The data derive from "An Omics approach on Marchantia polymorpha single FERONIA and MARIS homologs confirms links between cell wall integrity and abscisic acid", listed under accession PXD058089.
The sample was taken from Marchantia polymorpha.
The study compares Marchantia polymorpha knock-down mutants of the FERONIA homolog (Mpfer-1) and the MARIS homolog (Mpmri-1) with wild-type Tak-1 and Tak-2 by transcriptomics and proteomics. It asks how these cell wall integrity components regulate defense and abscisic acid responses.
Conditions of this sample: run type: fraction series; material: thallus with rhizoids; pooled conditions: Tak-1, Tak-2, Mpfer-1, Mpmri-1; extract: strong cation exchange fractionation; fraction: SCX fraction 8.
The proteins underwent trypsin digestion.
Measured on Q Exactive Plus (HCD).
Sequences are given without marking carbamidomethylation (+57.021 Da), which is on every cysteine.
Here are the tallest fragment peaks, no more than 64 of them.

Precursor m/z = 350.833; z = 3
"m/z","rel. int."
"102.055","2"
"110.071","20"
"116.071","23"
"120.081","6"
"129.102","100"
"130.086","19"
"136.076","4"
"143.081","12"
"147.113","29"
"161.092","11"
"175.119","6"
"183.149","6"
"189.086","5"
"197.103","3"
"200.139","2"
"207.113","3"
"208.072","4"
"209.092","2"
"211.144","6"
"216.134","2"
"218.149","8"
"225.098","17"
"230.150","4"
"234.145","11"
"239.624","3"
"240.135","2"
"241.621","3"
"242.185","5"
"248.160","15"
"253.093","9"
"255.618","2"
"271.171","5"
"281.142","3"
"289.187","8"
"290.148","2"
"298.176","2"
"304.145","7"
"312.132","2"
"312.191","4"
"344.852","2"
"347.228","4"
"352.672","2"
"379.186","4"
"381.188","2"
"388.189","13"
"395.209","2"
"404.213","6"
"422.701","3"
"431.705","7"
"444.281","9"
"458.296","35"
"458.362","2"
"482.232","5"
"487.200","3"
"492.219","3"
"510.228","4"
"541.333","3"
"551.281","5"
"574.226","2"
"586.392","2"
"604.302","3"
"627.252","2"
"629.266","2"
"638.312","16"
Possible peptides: {"STSHSFDAAK": "99%"}
PTMs: none | Matched intensity: 53% | Order not shown by the fragments: none
Fragment matches:
147.11	y1 +K
218.15	y2 +A
289.19	y3 +A
404.21	y4 +D
551.28	y5 +F
638.31	y6 +S
388.19	y7(2+) +H
431.71	y8(2+) +S
482.23	y9(2+) +T
189.09	b2 +ST
129.10	y1-18
130.09	y1-17
200.14	y2-18
379.19	y7-18(2+)
422.70	y8-18(2+)
629.27	b6-18
161.09	a2
312.13	SHS internal
110.07	imm(H)
120.08	imm(F)
Another precursor seems to contribute: DHKEPPLSK, charge 3, m/z 350.86; its peaks: y2 234.15, b2 253.09, y3 347.23, b3 381.19, y4 444.28, b4 510.23, y5 541.33